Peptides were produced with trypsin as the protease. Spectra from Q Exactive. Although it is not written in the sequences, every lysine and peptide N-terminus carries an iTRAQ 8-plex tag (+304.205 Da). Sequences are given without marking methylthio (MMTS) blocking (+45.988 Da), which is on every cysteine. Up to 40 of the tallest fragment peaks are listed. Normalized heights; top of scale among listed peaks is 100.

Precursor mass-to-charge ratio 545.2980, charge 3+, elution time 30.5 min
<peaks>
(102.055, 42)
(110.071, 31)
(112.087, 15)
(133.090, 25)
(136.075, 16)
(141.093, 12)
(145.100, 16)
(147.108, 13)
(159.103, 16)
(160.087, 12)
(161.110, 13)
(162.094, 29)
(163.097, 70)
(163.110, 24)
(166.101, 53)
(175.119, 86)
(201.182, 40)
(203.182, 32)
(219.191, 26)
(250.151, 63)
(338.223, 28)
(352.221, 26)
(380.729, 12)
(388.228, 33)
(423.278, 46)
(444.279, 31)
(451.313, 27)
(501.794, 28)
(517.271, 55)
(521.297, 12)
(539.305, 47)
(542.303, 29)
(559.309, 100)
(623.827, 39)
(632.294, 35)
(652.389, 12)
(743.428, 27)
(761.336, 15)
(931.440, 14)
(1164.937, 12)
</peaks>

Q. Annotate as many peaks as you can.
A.
y1 175.119
y3 388.228
y4 517.271
y5 632.294
y6 761.336
y8 931.440
b3++ 352.221
b4++ 380.729
b6++ 501.794
b7++ 559.309
b8++ 623.827
b4-NH3 743.428
imm E 102.055
imm R-NH3 112.087

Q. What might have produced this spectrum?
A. RIEGLEDEVNR
Confidence: almost certain

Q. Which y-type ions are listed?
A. y1, y3, y4, y5, y6 and y8.

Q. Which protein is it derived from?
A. Intermediate filament protein ifa-1 (ifa-1, A0A0V1F7E5), residues 251 to 261.